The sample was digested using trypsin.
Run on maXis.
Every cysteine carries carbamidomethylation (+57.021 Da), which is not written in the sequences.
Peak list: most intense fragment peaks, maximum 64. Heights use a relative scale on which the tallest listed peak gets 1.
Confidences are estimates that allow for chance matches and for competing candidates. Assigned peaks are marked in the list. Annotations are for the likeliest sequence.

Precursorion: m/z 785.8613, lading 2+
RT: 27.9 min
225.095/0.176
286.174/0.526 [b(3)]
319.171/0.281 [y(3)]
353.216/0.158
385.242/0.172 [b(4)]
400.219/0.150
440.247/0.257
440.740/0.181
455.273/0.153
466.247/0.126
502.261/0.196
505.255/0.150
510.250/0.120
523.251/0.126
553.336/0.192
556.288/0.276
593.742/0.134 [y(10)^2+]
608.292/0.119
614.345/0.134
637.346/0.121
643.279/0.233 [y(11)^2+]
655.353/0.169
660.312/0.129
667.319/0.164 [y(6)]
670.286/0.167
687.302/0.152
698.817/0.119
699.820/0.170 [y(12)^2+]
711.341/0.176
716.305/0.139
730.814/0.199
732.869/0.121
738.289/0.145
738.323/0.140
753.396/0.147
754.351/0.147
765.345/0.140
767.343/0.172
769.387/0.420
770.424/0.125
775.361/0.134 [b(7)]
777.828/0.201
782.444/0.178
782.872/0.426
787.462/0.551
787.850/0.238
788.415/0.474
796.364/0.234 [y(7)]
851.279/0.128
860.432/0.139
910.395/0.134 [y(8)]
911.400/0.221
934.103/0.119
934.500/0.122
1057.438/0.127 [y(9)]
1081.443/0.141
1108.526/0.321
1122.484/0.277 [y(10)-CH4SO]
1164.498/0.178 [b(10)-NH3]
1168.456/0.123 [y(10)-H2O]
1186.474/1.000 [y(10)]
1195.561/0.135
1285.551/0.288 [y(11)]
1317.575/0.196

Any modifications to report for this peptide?
Yes, this peptide has oxidation on M6.

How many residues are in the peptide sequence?
Residue count: 14.

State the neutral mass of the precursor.
Mass (neutral) 1569.708 Da, computed as (m/z − 1.00728) × 2.

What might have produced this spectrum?
1) TALVEM(+15.99)NEYNASGR - very strong, 99%